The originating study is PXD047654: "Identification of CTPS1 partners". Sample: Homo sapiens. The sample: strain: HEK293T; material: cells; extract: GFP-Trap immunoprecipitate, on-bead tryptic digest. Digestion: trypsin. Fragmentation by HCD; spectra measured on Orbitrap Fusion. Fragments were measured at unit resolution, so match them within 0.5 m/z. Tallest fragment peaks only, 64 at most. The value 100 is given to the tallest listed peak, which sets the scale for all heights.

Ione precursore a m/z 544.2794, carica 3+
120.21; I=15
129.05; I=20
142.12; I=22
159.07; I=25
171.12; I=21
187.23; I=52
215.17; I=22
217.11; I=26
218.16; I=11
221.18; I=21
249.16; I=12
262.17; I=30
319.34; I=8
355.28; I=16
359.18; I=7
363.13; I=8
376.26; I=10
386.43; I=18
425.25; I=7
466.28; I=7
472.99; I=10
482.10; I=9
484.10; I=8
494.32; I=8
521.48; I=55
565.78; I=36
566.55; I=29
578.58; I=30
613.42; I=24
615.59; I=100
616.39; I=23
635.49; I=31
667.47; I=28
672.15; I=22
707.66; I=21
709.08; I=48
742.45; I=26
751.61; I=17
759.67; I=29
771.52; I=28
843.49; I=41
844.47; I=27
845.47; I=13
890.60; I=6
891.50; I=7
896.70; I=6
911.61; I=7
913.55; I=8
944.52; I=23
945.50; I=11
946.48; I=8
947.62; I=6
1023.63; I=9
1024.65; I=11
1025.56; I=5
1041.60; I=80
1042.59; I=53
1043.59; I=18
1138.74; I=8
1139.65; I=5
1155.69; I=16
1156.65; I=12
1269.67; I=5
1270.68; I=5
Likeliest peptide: LTFNNPTTEFRYK, almost certain
Modifications: none
Molecular formula: C75H111N19O22
Theoretical neutral mass: 1629.8151 Da
Explained intensity: 46%
Species: Homo sapiens
Residues the ladder does not order: R11-K13
Annotated peaks: 120.21 is Imm-F, 187.23 is a2, 215.17 is b2, 466.28 is y3, 472.99 is y7(2+), 521.48 is y8(2+), 578.58 is y9(2+), 613.42 is y4, 635.49 is y10(2+), 709.08 is y11(2+), 742.45 is y5, 759.67 is y12(2+), 843.49 is y6, 844.47 is y6 isotope, 944.52 is y7, 945.50 is y7 isotope, 1041.60 is y8, 1042.59 is y8 isotope, 1155.69 is y9, 1156.65 is y9 isotope, 1269.67 is y10